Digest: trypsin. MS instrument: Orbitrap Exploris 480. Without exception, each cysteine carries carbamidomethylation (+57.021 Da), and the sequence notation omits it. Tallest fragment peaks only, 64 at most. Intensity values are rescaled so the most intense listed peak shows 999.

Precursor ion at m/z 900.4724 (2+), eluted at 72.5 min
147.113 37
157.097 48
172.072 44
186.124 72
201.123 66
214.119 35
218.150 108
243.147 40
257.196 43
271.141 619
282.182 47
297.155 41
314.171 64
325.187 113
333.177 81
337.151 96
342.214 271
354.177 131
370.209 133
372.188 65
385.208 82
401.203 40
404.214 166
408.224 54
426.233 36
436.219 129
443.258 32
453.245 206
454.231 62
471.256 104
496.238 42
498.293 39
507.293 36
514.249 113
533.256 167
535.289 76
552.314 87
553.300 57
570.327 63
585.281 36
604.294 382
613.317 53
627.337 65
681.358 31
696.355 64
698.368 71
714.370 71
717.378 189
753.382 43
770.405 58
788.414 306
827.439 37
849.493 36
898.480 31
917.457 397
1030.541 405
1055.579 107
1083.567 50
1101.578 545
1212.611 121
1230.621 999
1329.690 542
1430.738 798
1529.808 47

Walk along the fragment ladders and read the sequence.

Precursor at m/z 900.4724 and 2+, hence neutral mass 1798.930 Da.

From the C-terminus, the y series, with water plus one proton (19.018) as its origin:
y1 147.113: +128.095 = K
y2 218.150: +71.037 = A
y3 333.177: +115.027 = D
y4 404.214: +71.037 = A
y5 533.256: +129.042 = E
y6 604.294: +71.038 = A
y7 717.378: +113.084 = L/I
y8 788.414: +71.036 = A
y9 917.457: +129.043 = E
y10 1030.541: +113.084 = L/I
y11 1101.578: +71.037 = A
y12 1230.621: +129.043 = E
y13 1329.690: +99.069 = V
y14 1430.738: +101.048 = T
y15 1529.808: +99.070 = V
Delta mass, final y ion to intact peptide (MH+): 270.13 = perhaps N + R (order unknown)

From the N-terminus, the b series, with one proton (1.007) as its origin:
b ion 157.097: +156.090 = perhaps R, or G + V (order unknown)
b ion 271.141: +114.044 = N
b ion 370.209: +99.068 = V
b ion 471.256: +101.047 = T
b ion 570.327: +99.071 = V
b ion 770.405: +200.078 = perhaps A + E (order unknown)
b ion 1083.567: +313.162 = residues not identified by this step

Combined: <gap 156.090>NVTVEALEALAEADAK. These steps give only the mass of each gap. L is written for L/I.

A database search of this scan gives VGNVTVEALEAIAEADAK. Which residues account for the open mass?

VG weighs 156.090, for the gap of 156.090.
Its calculated mass is 1798.931 Da, and the precursor gives 1798.930.

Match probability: 0.99
Peak assignments: 147.113 [y1], 157.097 [b2], 172.072 [GN internal], 186.124 [NV-CO internal], 201.123 [y2-NH3], 214.119 [NV internal], 218.150 [y2], 243.147 [a3], 271.141 [b3], 314.171 [EAL internal], 333.177 [y3], 342.214 [a4], 370.209 [b4], 372.188 [GNVT internal], 385.208 [ALEA internal], 401.203 [TVEA internal], 404.214 [y4], 443.258 [a5], 453.245 [b5-H2O], 454.231 [b5-NH3], 471.256 [b5], 533.256 [y5], 552.314 [b6-H2O], 553.300 [b6-NH3], 570.327 [b6], 604.294 [y6], 681.358 [b7-H2O], 717.378 [y7], 753.382 [b8-NH3], 770.405 [b8], 788.414 [y8], 917.457 [y9], 1030.541 [y10], 1055.579 [a11], 1083.567 [b11], 1101.578 [y11], 1212.611 [y12-H2O], 1230.621 [y12], 1329.690 [y13], 1430.738 [y14], 1529.808 [y15]